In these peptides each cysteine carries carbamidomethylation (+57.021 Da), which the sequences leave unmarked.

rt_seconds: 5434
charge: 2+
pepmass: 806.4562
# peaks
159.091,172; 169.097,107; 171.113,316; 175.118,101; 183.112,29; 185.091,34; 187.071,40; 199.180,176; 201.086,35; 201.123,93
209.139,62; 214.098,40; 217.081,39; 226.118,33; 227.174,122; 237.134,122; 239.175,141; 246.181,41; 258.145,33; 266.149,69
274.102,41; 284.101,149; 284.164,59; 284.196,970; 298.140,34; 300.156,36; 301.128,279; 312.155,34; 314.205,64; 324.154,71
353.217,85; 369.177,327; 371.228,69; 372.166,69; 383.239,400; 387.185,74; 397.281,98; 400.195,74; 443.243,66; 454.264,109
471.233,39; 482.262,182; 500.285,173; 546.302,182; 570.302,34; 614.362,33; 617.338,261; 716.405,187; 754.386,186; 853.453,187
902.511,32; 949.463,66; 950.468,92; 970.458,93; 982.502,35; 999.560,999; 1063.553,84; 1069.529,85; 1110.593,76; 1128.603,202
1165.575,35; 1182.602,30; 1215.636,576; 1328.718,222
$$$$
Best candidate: GIILSEPSVVAYHVK
Confidence: high, 99%
Alternative assignments: none close
Modifications: none
Molecular formula: C75H122N18O21
Calculated monoisotopic mass: 1610.9032 Da
Explained intensity: 68%
Bonds covered: 11 of 14
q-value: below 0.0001
From protein: Cell shape-determining protein MreB (mreB, Q5LWC2)
Protein's organism: Ruegeria pomeroyi
Order not fixed by the main ion series: G1-I2, S8-V9, V14-K15
Matched peaks: y2 = 246.181, y3 = 383.239, y4 = 546.302, y5 = 617.338, y6 = 716.405, y8 = 902.511, y9 = 999.560, y9++ = 500.285, y10 = 1128.603, y11 = 1215.636, y12 = 1328.718, b2 = 171.113, b3 = 284.196, b4 = 397.281, y8-NH3++ = 443.243, y10-H2O = 1110.593, int LS-H2O = 183.112, int PS = 185.091, int II-CO = 199.180, int LS = 201.123, int HV-CO = 209.139, int SE = 217.081, int II = 227.174, int HV = 237.134, int YH = 301.128, int ILS = 314.205, int AYH = 372.166, int YHV = 400.195, int PSVVA = 454.264, int VAYH = 471.233

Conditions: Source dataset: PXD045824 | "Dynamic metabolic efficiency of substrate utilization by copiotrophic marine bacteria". The study covers Alteromonas macleodii and Ruegeria pomeroyi DSS-3. The protein sample was treated with trypsin for digestion. Run on Orbitrap Fusion.